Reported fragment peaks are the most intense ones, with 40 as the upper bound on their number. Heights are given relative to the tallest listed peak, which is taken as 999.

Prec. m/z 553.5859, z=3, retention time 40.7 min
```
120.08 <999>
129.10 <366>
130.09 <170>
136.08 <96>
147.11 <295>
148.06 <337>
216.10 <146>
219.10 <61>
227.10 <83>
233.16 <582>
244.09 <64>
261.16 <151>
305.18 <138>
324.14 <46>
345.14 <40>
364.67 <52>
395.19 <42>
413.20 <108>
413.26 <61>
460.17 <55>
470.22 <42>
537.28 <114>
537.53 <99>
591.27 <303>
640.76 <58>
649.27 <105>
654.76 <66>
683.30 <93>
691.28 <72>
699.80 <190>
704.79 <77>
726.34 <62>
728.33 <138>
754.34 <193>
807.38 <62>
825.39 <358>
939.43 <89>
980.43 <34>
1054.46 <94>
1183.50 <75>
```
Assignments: 120.08 -> imm F, 233.16 -> a2, 129.10 -> y1-H2O, 825.39 -> y8, 591.27 -> y6, 147.11 -> y1, 699.80 -> y13++, 130.09 -> y1-NH3, 261.16 -> b2, 216.10 -> int. TN, 305.18 -> y3, 728.33 -> y7, 413.20 -> y8++, 649.27 -> y12++, 1054.46 -> y10, 939.43 -> y9, 1183.50 -> y11, 691.28 -> y13-NH3++, 244.09 -> int. NE, 807.38 -> y8-H2O, 640.76 -> y12-NH3++, 460.17 -> int. TNED, 364.67 -> y7++, 470.22 -> y9++, 345.14 -> int. TNE
Peptide: LFTNEDNPHGNDSAK
Confidence in the match: 99%
Modified residues: none | Precursor error: +1.6 ppm | Species: Homo sapiens | Specificity: one end was not made by the enzyme | Order not shown by the fragments: L1-F2, G10-D12, S13-A14

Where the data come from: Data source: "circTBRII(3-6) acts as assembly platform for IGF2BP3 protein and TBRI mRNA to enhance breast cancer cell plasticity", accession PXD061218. The analysed material came from Homo sapiens. Conditions of this sample: strain: MDA-MB-231; material: cell lysate; extract: RNA pull-down with biotinylated antisense probe, on-bead tryptic digest. The proteins underwent trypsin digestion. The spectra come from Orbitrap Exploris 480, and fragmentation was by HCD.